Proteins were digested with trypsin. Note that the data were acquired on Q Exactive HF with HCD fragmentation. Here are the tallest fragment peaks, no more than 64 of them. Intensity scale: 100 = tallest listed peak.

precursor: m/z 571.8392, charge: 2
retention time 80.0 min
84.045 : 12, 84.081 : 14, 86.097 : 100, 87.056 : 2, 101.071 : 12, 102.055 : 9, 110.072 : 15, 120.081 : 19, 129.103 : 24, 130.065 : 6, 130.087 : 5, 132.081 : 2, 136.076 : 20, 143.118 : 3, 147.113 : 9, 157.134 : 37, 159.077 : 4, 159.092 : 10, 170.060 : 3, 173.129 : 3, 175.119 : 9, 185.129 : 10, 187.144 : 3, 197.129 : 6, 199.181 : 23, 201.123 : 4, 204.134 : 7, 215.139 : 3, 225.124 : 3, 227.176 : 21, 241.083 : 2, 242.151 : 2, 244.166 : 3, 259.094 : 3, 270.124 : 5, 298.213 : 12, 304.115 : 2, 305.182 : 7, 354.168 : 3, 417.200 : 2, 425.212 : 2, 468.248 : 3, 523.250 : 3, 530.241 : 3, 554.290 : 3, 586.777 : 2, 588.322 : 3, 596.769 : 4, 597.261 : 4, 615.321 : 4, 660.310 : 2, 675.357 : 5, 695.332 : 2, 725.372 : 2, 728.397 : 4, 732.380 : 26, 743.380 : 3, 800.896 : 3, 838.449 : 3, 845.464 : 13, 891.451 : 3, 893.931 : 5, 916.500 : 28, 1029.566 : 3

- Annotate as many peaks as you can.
  175.119 [y(1)], 588.322 [y(5)], 675.357 [y(6)], 732.380 [y(7)], 845.464 [y(8)], 916.500 [y(9)], 227.176 [b(2)], 298.213 [b(3)], 199.181 [a(2)], 157.134 [internal LA-CO], 185.129 [internal LA], 242.151 [internal ALG], 86.097 [Imm-L/I], 159.092 [Imm-W]

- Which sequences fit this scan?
  * LLALGSGAWVR, high

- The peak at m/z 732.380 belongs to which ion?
  For m/z 732.380, the assignment is y(7): the last 7 residues (GSGAWVR), charge 1+.

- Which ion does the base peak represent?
  The peak at m/z 86.097 comes from Imm-L/I, that is, the immonium ion of leucine or isoleucine.

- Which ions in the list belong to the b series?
  b2 and b3.